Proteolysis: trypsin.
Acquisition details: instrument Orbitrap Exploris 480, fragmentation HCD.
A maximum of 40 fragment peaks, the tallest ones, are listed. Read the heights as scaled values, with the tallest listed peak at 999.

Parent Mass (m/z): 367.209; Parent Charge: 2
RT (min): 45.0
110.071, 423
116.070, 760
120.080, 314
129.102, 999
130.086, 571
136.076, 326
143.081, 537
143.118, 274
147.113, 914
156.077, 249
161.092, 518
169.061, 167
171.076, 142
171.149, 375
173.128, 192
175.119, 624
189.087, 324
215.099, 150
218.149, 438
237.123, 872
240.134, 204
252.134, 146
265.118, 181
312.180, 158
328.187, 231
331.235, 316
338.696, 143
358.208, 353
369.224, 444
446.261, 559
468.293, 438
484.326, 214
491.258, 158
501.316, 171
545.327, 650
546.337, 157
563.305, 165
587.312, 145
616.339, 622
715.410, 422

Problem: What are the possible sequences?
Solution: STVDLAK [99%]

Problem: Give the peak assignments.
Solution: 129.102 -> y1-H2O; 130.086 -> y1-NH3; 147.113 -> y1; 161.092 -> a2; 171.076 -> b2-H2O; 189.087 -> b2; 218.149 -> y2; 328.187 -> internal VDL; 331.235 -> y3; 446.261 -> y4; 545.327 -> y5